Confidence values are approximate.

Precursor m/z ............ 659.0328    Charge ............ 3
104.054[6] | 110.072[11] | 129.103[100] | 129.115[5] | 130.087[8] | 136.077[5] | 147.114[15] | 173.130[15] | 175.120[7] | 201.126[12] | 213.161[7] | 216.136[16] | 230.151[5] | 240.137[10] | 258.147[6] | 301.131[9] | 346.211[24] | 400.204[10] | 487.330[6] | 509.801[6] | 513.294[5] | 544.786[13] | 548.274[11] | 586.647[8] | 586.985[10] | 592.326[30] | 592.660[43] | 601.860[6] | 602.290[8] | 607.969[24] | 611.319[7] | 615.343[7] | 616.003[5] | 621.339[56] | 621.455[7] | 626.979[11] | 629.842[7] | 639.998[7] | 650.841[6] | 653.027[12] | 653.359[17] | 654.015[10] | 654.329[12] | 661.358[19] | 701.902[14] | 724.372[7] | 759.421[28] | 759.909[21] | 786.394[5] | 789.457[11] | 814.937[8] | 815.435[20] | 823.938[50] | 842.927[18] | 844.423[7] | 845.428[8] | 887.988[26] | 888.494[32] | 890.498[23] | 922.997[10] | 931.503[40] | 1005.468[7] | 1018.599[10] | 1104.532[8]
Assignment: ISKEDAEALKTKLSDAGAK, 99%
Modified residues: none; Chemical formula: C84H147N23O31; Monoisotopic mass: 1974.0633 Da; Precursor error: +6.7 ppm; Intensity explained: 68%; Bond coverage: 14 of 18; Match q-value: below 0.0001
Matched peaks:
ion	m/z
y1-H2O	129.103
y1-NH3	130.087
y1	147.114
a2	173.130
b2	201.126
y3-NH3	258.147
y4	346.211
y10++	509.801
y6	548.274
y17+++	592.326
y17+++ iso1	592.660
y12++	601.860
y18+++	621.339
parent-H2O+++	653.027
parent-NH3+++	653.359
y7	661.358
y14++	701.902
y15++	759.421
y8	789.457
y16-H2O++	814.937
b15++	815.435
y16++	823.938
b8	844.423
b8 iso1	845.428
y17++	887.988
y17++ iso1	888.494
y9	890.498
y18-NH3++	922.997
y18++	931.503
y10	1018.599

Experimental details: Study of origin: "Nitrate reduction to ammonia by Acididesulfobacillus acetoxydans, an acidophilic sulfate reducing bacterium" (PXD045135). The sample was prepared from Acididesulfobacillus acetoxydans. Protease: trypsin. Fragmentation by HCD; spectra measured on Orbitrap Exploris 480.